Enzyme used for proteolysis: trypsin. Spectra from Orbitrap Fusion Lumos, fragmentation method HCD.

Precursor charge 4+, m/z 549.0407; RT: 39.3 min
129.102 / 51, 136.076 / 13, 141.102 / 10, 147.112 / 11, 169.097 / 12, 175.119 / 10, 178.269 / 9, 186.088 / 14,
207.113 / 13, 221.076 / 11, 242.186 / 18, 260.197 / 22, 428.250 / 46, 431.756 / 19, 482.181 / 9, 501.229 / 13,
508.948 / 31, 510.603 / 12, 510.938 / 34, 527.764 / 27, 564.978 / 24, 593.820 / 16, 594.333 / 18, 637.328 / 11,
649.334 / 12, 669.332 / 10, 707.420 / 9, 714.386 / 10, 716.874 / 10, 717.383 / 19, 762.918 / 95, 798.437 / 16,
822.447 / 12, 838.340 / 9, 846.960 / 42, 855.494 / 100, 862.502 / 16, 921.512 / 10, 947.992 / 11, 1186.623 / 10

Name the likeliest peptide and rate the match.
LGQSDPAPLQHQVDIYQKR
Probability: 0.99
Other contenders: none

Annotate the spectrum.
y1 175.12
y4 594.33
y5 707.42
y6 822.45
y7 921.51
y9 1186.62
y9²⁺ 593.82
y11²⁺ 714.39
y12²⁺ 762.92
y12³⁺ 508.95
y13²⁺ 798.44
y14²⁺ 846.96
y14³⁺ 564.98
y16²⁺ 947.99
b5 501.23
y10-NH3²⁺ 649.33
int(PA-CO) 141.10
int(PA) 169.10
int(GQ) 186.09
immonium Y 136.08

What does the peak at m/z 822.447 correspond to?
Ion: y6. m/z: 822.447. Corresponds to the last 6 residues (DIYQKR), charge 1+.

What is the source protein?
Transketolase (Tkt, P40142), residues 187 to 205 (other genes whose proteins hold it: 1).

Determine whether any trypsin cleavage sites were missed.
The chain stayed uncut after K18, which makes 1.

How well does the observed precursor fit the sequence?
The calculated m/z is 549.0407, so the error is -0.1 ppm.